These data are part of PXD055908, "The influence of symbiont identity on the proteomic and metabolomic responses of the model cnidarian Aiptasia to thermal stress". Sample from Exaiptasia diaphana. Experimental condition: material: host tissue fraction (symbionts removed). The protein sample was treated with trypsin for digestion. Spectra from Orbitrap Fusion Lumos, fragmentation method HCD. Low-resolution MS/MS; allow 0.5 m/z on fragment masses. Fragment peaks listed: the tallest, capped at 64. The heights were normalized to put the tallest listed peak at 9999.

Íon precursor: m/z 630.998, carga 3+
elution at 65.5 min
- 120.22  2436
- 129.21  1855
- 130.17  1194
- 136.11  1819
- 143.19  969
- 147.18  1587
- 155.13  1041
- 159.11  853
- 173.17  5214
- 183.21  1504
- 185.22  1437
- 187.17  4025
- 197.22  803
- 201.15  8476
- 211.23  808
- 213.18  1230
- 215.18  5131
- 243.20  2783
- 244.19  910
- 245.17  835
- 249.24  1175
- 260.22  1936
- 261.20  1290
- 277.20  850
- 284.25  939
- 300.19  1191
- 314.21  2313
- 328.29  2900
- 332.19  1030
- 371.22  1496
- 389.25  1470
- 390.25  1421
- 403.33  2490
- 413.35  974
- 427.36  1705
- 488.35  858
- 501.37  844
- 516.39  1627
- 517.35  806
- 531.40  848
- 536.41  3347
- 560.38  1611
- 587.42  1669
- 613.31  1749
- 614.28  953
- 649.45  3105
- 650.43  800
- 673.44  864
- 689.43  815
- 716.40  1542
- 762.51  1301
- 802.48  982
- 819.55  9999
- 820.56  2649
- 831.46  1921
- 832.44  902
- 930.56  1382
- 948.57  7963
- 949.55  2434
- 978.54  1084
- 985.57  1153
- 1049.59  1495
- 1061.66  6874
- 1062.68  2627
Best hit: DVLVLTSANFDEAIAANK
Confidence in the match: 99%
Alternatives: nothing close
Molecular formula: C83H135N21O29 | Backbone bonds with an ion: 12 of 17 | Source protein: Protein disulfide-isomerase (A0A913X8F3) | Species: Exaiptasia diaphana | Neutral mass: 1889.972 Da
Ion assignments:
- 120.22  2436 imm. F
- 129.21  1855 y1-H2O
- 130.17  1194 n/a
- 136.11  1819 n/a
- 143.19  969 n/a
- 147.18  1587 y1
- 155.13  1041 n/a
- 159.11  853 n/a
- 173.17  5214 n/a
- 183.21  1504 n/a
- 185.22  1437 n/a
- 187.17  4025 a2
- 197.22  803 n/a
- 201.15  8476 n/a
- 211.23  808 n/a
- 213.18  1230 n/a
- 215.18  5131 b2
- 243.20  2783 y2-H2O
- 244.19  910 n/a
- 245.17  835 n/a
- 249.24  1175 n/a
- 260.22  1936 n/a
- 261.20  1290 y2
- 277.20  850 n/a
- 284.25  939 n/a
- 300.19  1191 a3
- 314.21  2313 y3-H2O
- 328.29  2900 b3
- 332.19  1030 y3
- 371.22  1496 n/a
- 389.25  1470 n/a
- 390.25  1421 n/a
- 403.33  2490 y4
- 413.35  974 n/a
- 427.36  1705 b4
- 488.35  858 n/a
- 501.37  844 n/a
- 516.39  1627 y5
- 517.35  806 n/a
- 531.40  848 n/a
- 536.41  3347 n/a
- 560.38  1611 n/a
- 587.42  1669 y6
- 613.31  1749 n/a
- 614.28  953 n/a
- 649.45  3105 n/a
- 650.43  800 n/a
- 673.44  864 n/a
- 689.43  815 n/a
- 716.40  1542 y7
- 762.51  1301 n/a
- 802.48  982 n/a
- 819.55  9999 n/a
- 820.56  2649 n/a
- 831.46  1921 y8
- 832.44  902 y8 13C
- 930.56  1382 n/a
- 948.57  7963 n/a
- 949.55  2434 n/a
- 978.54  1084 y9
- 985.57  1153 n/a
- 1049.59  1495 n/a
- 1061.66  6874 n/a
- 1062.68  2627 n/a